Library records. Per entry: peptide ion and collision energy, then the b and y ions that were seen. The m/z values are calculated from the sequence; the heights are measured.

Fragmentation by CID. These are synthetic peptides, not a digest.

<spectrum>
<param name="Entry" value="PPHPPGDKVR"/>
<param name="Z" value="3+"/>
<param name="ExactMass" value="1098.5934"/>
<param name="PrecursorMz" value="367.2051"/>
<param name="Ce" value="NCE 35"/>
<msms>
  <peak mz="175.119" intensity="0.039" ann="y1"/>
  <peak mz="195.113" intensity="0.070" ann="b2"/>
  <peak mz="201.645" intensity="0.027" ann="y3++"/>
  <peak mz="215.116" intensity="0.005" ann="b4++"/>
  <peak mz="259.158" intensity="0.010" ann="y4++"/>
  <peak mz="274.187" intensity="0.039" ann="y2"/>
  <peak mz="287.669" intensity="0.024" ann="y5++"/>
  <peak mz="292.153" intensity="0.021" ann="b6++"/>
  <peak mz="332.172" intensity="0.113" ann="b3"/>
  <peak mz="336.195" intensity="0.101" ann="y6++"/>
  <peak mz="349.666" intensity="0.065" ann="b7++"/>
  <peak mz="384.722" intensity="1.000" ann="y7++"/>
  <peak mz="402.282" intensity="0.054" ann="y3"/>
  <peak mz="413.714" intensity="0.023" ann="b8++"/>
  <peak mz="429.224" intensity="0.033" ann="b4"/>
  <peak mz="453.251" intensity="0.226" ann="y8++"/>
  <peak mz="463.248" intensity="0.022" ann="b9++"/>
  <peak mz="501.778" intensity="0.395" ann="y9++"/>
  <peak mz="517.309" intensity="0.011" ann="y4"/>
  <peak mz="526.277" intensity="0.001" ann="b5"/>
  <peak mz="574.331" intensity="0.032" ann="y5"/>
  <peak mz="583.299" intensity="0.006" ann="b6"/>
  <peak mz="671.383" intensity="0.048" ann="y6"/>
  <peak mz="698.326" intensity="0.014" ann="b7"/>
  <peak mz="768.436" intensity="0.126" ann="y7"/>
  <peak mz="826.421" intensity="0.001" ann="b8"/>
</msms>
</spectrum>

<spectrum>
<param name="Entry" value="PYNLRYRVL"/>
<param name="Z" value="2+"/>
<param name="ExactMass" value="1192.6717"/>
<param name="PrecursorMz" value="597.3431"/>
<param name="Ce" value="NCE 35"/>
<msms>
  <peak mz="231.170" intensity="0.021" ann="y2"/>
  <peak mz="261.123" intensity="0.136" ann="b2"/>
  <peak mz="322.679" intensity="0.004" ann="b5++"/>
  <peak mz="353.722" intensity="0.010" ann="y5++"/>
  <peak mz="375.166" intensity="0.172" ann="b3"/>
  <peak mz="387.271" intensity="0.045" ann="y3"/>
  <peak mz="404.211" intensity="0.006" ann="b6++"/>
  <peak mz="410.264" intensity="0.053" ann="y6++"/>
  <peak mz="467.285" intensity="0.092" ann="y7++"/>
  <peak mz="482.262" intensity="1.000" ann="b7++"/>
  <peak mz="488.250" intensity="0.067" ann="b4"/>
  <peak mz="531.796" intensity="0.206" ann="b8++"/>
  <peak mz="548.817" intensity="0.092" ann="y8++"/>
  <peak mz="550.335" intensity="0.245" ann="y4"/>
  <peak mz="644.352" intensity="0.133" ann="b5"/>
  <peak mz="706.436" intensity="0.015" ann="y5"/>
  <peak mz="807.415" intensity="0.030" ann="b6"/>
  <peak mz="819.520" intensity="0.018" ann="y6"/>
  <peak mz="933.563" intensity="0.030" ann="y7"/>
  <peak mz="963.516" intensity="0.005" ann="b7"/>
  <peak mz="1062.584" intensity="0.012" ann="b8"/>
  <peak mz="1096.626" intensity="0.001" ann="y8"/>
</msms>
</spectrum>

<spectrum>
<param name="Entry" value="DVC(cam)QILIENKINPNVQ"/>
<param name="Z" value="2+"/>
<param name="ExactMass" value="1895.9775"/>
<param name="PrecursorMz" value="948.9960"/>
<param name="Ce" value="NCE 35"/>
<msms>
  <peak mz="360.188" intensity="0.006" ann="y3"/>
  <peak mz="375.133" intensity="0.006" ann="b3"/>
  <peak mz="457.241" intensity="0.324" ann="y4"/>
  <peak mz="503.192" intensity="0.011" ann="b4"/>
  <peak mz="528.278" intensity="0.001" ann="y9++"/>
  <peak mz="571.283" intensity="0.130" ann="y5"/>
  <peak mz="584.820" intensity="0.001" ann="y10++"/>
  <peak mz="607.316" intensity="0.002" ann="b10++"/>
  <peak mz="616.276" intensity="0.046" ann="b5"/>
  <peak mz="641.362" intensity="0.002" ann="y11++"/>
  <peak mz="663.858" intensity="0.005" ann="b11++"/>
  <peak mz="684.367" intensity="0.023" ann="y6"/>
  <peak mz="720.879" intensity="0.011" ann="b12++"/>
  <peak mz="729.360" intensity="0.069" ann="b6"/>
  <peak mz="761.933" intensity="0.007" ann="y13++"/>
  <peak mz="769.406" intensity="0.021" ann="b13++"/>
  <peak mz="812.462" intensity="0.043" ann="y7"/>
  <peak mz="826.427" intensity="0.056" ann="b14++"/>
  <peak mz="841.948" intensity="0.023" ann="y14++"/>
  <peak mz="842.444" intensity="0.114" ann="b7"/>
  <peak mz="875.961" intensity="1.000" ann="b15++"/>
  <peak mz="926.505" intensity="0.108" ann="y8"/>
  <peak mz="971.487" intensity="0.042" ann="b8"/>
  <peak mz="1055.548" intensity="0.147" ann="y9"/>
  <peak mz="1085.530" intensity="0.026" ann="b9"/>
  <peak mz="1168.632" intensity="0.081" ann="y10"/>
  <peak mz="1213.625" intensity="0.033" ann="b10"/>
  <peak mz="1281.716" intensity="0.065" ann="y11"/>
  <peak mz="1326.709" intensity="0.251" ann="b11"/>
  <peak mz="1394.800" intensity="0.009" ann="y12"/>
  <peak mz="1440.752" intensity="0.593" ann="b12"/>
  <peak mz="1522.859" intensity="0.005" ann="y13"/>
  <peak mz="1537.804" intensity="0.004" ann="b13"/>
  <peak mz="1651.847" intensity="0.016" ann="b14"/>
  <peak mz="1750.916" intensity="0.009" ann="b15"/>
</msms>
</spectrum>

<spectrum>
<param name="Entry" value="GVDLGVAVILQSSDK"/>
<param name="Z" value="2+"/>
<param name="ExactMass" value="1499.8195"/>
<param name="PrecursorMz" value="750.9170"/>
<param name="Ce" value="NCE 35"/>
<msms>
  <peak mz="262.140" intensity="0.074" ann="y2"/>
  <peak mz="272.124" intensity="0.073" ann="b3"/>
  <peak mz="349.172" intensity="0.167" ann="y3"/>
  <peak mz="385.208" intensity="0.069" ann="b4"/>
  <peak mz="395.719" intensity="0.010" ann="y7++"/>
  <peak mz="436.204" intensity="0.552" ann="y4"/>
  <peak mz="442.230" intensity="0.106" ann="b5"/>
  <peak mz="445.253" intensity="0.005" ann="y8++"/>
  <peak mz="480.772" intensity="0.006" ann="y9++"/>
  <peak mz="530.306" intensity="0.010" ann="y10++"/>
  <peak mz="541.298" intensity="0.365" ann="b6"/>
  <peak mz="564.262" intensity="0.676" ann="y5"/>
  <peak mz="612.335" intensity="0.400" ann="b7"/>
  <peak mz="615.359" intensity="0.056" ann="y12++"/>
  <peak mz="672.872" intensity="0.049" ann="y13++"/>
  <peak mz="677.346" intensity="0.675" ann="y6"/>
  <peak mz="711.404" intensity="0.583" ann="b8"/>
  <peak mz="722.406" intensity="0.325" ann="y14++"/>
  <peak mz="790.430" intensity="0.722" ann="y7"/>
  <peak mz="824.488" intensity="0.630" ann="b9"/>
  <peak mz="889.499" intensity="0.550" ann="y8"/>
  <peak mz="937.572" intensity="0.721" ann="b10"/>
  <peak mz="960.536" intensity="1.000" ann="y9"/>
  <peak mz="1059.604" intensity="0.187" ann="y10"/>
  <peak mz="1065.630" intensity="0.495" ann="b11"/>
  <peak mz="1116.626" intensity="0.381" ann="y11"/>
  <peak mz="1152.662" intensity="0.253" ann="b12"/>
  <peak mz="1229.710" intensity="0.045" ann="y12"/>
  <peak mz="1239.694" intensity="0.088" ann="b13"/>
  <peak mz="1344.737" intensity="0.029" ann="y13"/>
  <peak mz="1354.721" intensity="0.055" ann="b14"/>
</msms>
</spectrum>

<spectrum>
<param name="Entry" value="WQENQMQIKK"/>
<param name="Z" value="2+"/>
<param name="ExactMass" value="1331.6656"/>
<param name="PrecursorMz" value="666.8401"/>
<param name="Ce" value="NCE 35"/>
<msms>
  <peak mz="275.208" intensity="0.093" ann="y2"/>
  <peak mz="315.145" intensity="0.186" ann="b2"/>
  <peak mz="324.199" intensity="0.004" ann="y5++"/>
  <peak mz="388.228" intensity="0.097" ann="y6++"/>
  <peak mz="388.292" intensity="0.097" ann="y3"/>
  <peak mz="444.188" intensity="0.073" ann="b3"/>
  <peak mz="445.250" intensity="0.022" ann="y7++"/>
  <peak mz="509.771" intensity="0.070" ann="y8++"/>
  <peak mz="516.350" intensity="0.101" ann="y4"/>
  <peak mz="558.231" intensity="0.035" ann="b4"/>
  <peak mz="573.800" intensity="0.195" ann="y9++"/>
  <peak mz="647.391" intensity="0.150" ann="y5"/>
  <peak mz="686.289" intensity="0.046" ann="b5"/>
  <peak mz="775.449" intensity="0.096" ann="y6"/>
  <peak mz="817.330" intensity="0.048" ann="b6"/>
  <peak mz="889.492" intensity="0.357" ann="y7"/>
  <peak mz="945.388" intensity="0.070" ann="b7"/>
  <peak mz="1018.535" intensity="1.000" ann="y8"/>
  <peak mz="1058.472" intensity="0.225" ann="b8"/>
  <peak mz="1146.594" intensity="0.066" ann="y9"/>
  <peak mz="1186.567" intensity="0.105" ann="b9"/>
</msms>
</spectrum>

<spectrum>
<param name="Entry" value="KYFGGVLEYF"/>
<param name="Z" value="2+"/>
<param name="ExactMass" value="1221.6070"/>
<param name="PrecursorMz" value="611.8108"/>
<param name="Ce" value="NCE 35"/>
<msms>
  <peak mz="277.142" intensity="0.002" ann="b5++"/>
  <peak mz="292.166" intensity="0.045" ann="b2"/>
  <peak mz="326.676" intensity="0.001" ann="b6++"/>
  <peak mz="329.150" intensity="0.651" ann="y2"/>
  <peak mz="383.218" intensity="0.003" ann="b7++"/>
  <peak mz="439.234" intensity="0.103" ann="b3"/>
  <peak mz="447.740" intensity="0.047" ann="b8++"/>
  <peak mz="458.192" intensity="0.104" ann="y3"/>
  <peak mz="496.255" intensity="0.035" ann="b4"/>
  <peak mz="529.271" intensity="0.340" ann="b9++"/>
  <peak mz="553.277" intensity="0.051" ann="b5"/>
  <peak mz="571.276" intensity="0.239" ann="y4"/>
  <peak mz="652.345" intensity="0.377" ann="b6"/>
  <peak mz="670.345" intensity="0.018" ann="y5"/>
  <peak mz="727.366" intensity="0.016" ann="y6"/>
  <peak mz="765.429" intensity="0.323" ann="b7"/>
  <peak mz="784.388" intensity="0.101" ann="y7"/>
  <peak mz="894.472" intensity="1.000" ann="b8"/>
  <peak mz="931.456" intensity="0.061" ann="y8"/>
  <peak mz="1057.535" intensity="0.627" ann="b9"/>
  <peak mz="1094.519" intensity="0.001" ann="y9"/>
</msms>
</spectrum>

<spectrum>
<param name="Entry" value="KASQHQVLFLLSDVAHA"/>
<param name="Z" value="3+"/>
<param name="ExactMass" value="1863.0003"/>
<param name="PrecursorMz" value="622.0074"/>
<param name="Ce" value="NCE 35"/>
<msms>
  <peak mz="199.113" intensity="0.009" ann="y4++"/>
  <peak mz="200.139" intensity="0.004" ann="b2"/>
  <peak mz="208.119" intensity="0.003" ann="b4++"/>
  <peak mz="227.114" intensity="0.031" ann="y2"/>
  <peak mz="276.648" intensity="0.004" ann="b5++"/>
  <peak mz="287.171" intensity="0.006" ann="b3"/>
  <peak mz="298.151" intensity="0.021" ann="y3"/>
  <peak mz="300.143" intensity="0.011" ann="y6++"/>
  <peak mz="340.677" intensity="0.026" ann="b6++"/>
  <peak mz="356.685" intensity="0.012" ann="y7++"/>
  <peak mz="390.212" intensity="0.087" ann="b7++"/>
  <peak mz="397.219" intensity="0.060" ann="y4"/>
  <peak mz="413.227" intensity="0.016" ann="y8++"/>
  <peak mz="415.230" intensity="0.014" ann="b4"/>
  <peak mz="446.754" intensity="0.264" ann="b8++"/>
  <peak mz="486.761" intensity="0.035" ann="y9++"/>
  <peak mz="512.246" intensity="0.153" ann="y5"/>
  <peak mz="520.288" intensity="0.337" ann="b9++"/>
  <peak mz="543.303" intensity="0.044" ann="y10++"/>
  <peak mz="552.289" intensity="0.021" ann="b5"/>
  <peak mz="576.830" intensity="1.000" ann="b10++"/>
  <peak mz="592.837" intensity="0.088" ann="y11++"/>
  <peak mz="599.278" intensity="0.423" ann="y6"/>
  <peak mz="633.372" intensity="0.289" ann="b11++"/>
  <peak mz="676.888" intensity="0.215" ann="b12++"/>
  <peak mz="680.347" intensity="0.028" ann="b6"/>
  <peak mz="712.362" intensity="0.311" ann="y7"/>
  <peak mz="725.396" intensity="0.035" ann="y13++"/>
  <peak mz="734.401" intensity="0.085" ann="b13++"/>
  <peak mz="779.416" intensity="0.038" ann="b7"/>
  <peak mz="789.425" intensity="0.010" ann="y14++"/>
  <peak mz="819.454" intensity="0.102" ann="b15++"/>
  <peak mz="825.446" intensity="0.145" ann="y8"/>
  <peak mz="868.460" intensity="0.103" ann="y16++"/>
  <peak mz="887.984" intensity="0.125" ann="b16++"/>
  <peak mz="892.500" intensity="0.049" ann="b8"/>
  <peak mz="972.515" intensity="0.124" ann="y9"/>
  <peak mz="1039.568" intensity="0.032" ann="b9"/>
  <peak mz="1085.599" intensity="0.030" ann="y10"/>
  <peak mz="1152.652" intensity="0.006" ann="b10"/>
  <peak mz="1184.667" intensity="0.007" ann="y11"/>
  <peak mz="1312.726" intensity="0.001" ann="y12"/>
</msms>
</spectrum>

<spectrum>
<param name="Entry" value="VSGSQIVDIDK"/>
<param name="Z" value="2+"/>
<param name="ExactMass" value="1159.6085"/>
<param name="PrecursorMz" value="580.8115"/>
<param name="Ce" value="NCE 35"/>
<msms>
  <peak mz="187.108" intensity="0.141" ann="b2"/>
  <peak mz="244.129" intensity="0.028" ann="b3"/>
  <peak mz="262.140" intensity="0.225" ann="y2"/>
  <peak mz="295.163" intensity="0.008" ann="y5++"/>
  <peak mz="331.161" intensity="0.067" ann="b4"/>
  <peak mz="375.224" intensity="0.209" ann="y3"/>
  <peak mz="459.220" intensity="0.168" ann="b5"/>
  <peak mz="459.251" intensity="0.168" ann="y8++"/>
  <peak mz="487.761" intensity="0.063" ann="y9++"/>
  <peak mz="490.251" intensity="0.684" ann="y4"/>
  <peak mz="572.304" intensity="0.765" ann="b6"/>
  <peak mz="589.319" intensity="0.671" ann="y5"/>
  <peak mz="671.372" intensity="0.236" ann="b7"/>
  <peak mz="702.403" intensity="0.557" ann="y6"/>
  <peak mz="786.399" intensity="0.147" ann="b8"/>
  <peak mz="830.462" intensity="0.260" ann="y7"/>
  <peak mz="899.483" intensity="0.200" ann="b9"/>
  <peak mz="917.494" intensity="0.148" ann="y8"/>
  <peak mz="974.515" intensity="1.000" ann="y9"/>
  <peak mz="1014.510" intensity="0.111" ann="b10"/>
  <peak mz="1061.547" intensity="0.328" ann="y10"/>
</msms>
</spectrum>